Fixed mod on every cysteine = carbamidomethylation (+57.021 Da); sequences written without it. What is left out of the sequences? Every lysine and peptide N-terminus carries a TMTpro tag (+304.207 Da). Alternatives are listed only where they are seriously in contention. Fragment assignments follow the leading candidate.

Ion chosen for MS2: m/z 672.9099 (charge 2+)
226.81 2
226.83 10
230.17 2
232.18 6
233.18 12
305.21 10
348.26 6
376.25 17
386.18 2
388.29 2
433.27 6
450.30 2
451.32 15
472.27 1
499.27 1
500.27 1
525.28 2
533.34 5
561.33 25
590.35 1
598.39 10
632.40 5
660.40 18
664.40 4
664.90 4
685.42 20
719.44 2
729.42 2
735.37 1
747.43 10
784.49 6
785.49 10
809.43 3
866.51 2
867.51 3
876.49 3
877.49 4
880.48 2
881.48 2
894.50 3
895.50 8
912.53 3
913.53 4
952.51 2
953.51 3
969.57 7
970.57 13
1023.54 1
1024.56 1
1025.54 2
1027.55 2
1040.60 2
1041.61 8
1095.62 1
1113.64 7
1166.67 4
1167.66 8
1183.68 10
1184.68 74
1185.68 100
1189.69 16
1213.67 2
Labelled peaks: 451.32 y1 +K, 598.39 y2 +F, 685.42 y3 +S, 784.49 y4 +V, 969.57 y6 +GQ, 376.25 b1 +A, 433.27 b2 +G, 561.33 b3 +Q, 660.40 b4 +V, 747.43 b5 +S, 894.50 b6 +F, 729.42 b5-H2O, 876.49 b6-H2O, 348.26 a1, 533.34 a3, 632.40 a4, 719.44 a5, 866.51 a6, 305.21 intact tag
Matches:
1. AGQVSFK (very high, 99%)
Molecular formula: C49[13C]14H103N11[15N]4O16
Monoisotopic mass: 1343.8058 Da
Share of listed intensity explained: 33%
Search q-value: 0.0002
Precursor neutral mass: 1343.805 Da
Stretches of unproven order: none

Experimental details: Cleaved with trypsin. MS instrument: Orbitrap Fusion Lumos.